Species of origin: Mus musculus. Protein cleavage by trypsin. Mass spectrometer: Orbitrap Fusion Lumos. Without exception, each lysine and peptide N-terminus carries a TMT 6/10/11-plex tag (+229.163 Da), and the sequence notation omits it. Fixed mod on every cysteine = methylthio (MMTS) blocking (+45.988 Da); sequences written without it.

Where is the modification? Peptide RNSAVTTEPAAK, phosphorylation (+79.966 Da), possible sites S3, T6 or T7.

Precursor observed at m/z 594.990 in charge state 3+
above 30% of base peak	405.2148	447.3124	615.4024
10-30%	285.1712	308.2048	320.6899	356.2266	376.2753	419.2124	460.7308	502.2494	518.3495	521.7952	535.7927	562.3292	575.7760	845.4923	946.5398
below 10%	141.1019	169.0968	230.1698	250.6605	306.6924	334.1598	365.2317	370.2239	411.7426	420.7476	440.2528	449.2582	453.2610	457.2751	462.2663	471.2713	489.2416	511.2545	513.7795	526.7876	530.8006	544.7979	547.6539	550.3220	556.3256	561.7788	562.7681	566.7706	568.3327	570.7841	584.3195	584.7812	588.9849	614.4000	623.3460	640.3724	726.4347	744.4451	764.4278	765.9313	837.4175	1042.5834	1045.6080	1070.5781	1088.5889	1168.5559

The observation of b3^2 at 334.1598, b5^2 at 419.2124 and y7 at 946.5398 is consistent with S3 and inconsistent with T6. Ion evidence (b5^2 at 419.2124, y6 at 845.4923 and y7 at 946.5398) fits S3, not T7. Position of the modification: S3. Written out: RNS(+79.97)AVTTEPAAK.

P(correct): 0.99
Peak assignments: 141.1019 internal-PA-CO; 169.0968 internal-PA; 230.1698 whole tag; 250.6605 b2^2; 285.1712 b3-H3PO4^2; 308.2048 y4^2; 320.6899 b4-H3PO4^2; 334.1598 b3^2; 370.2239 b5-H3PO4^2; 376.2753 y1; 419.2124 b5^2; 420.7476 b6-H3PO4^2; 447.3124 y2; 460.7308 b6-H2O^2; 471.2713 b7-H3PO4^2; 511.2545 b7-H2O^2; 518.3495 y3; 535.7927 b8-H3PO4^2; 562.3292 parent-H3PO4^3; 575.7760 b8-H2O^2; 584.3195 b9-H3PO4^2; 584.7812 b8^2; 588.9849 parent-H2O^3; 615.4024 y4; 640.3724 b4-H3PO4; 726.4347 y5-H2O; 744.4451 y5; 837.4175 b5; 845.4923 y6; 946.5398 y7; 1045.6080 y8; 1070.5781 b8-H3PO4; 1168.5559 b8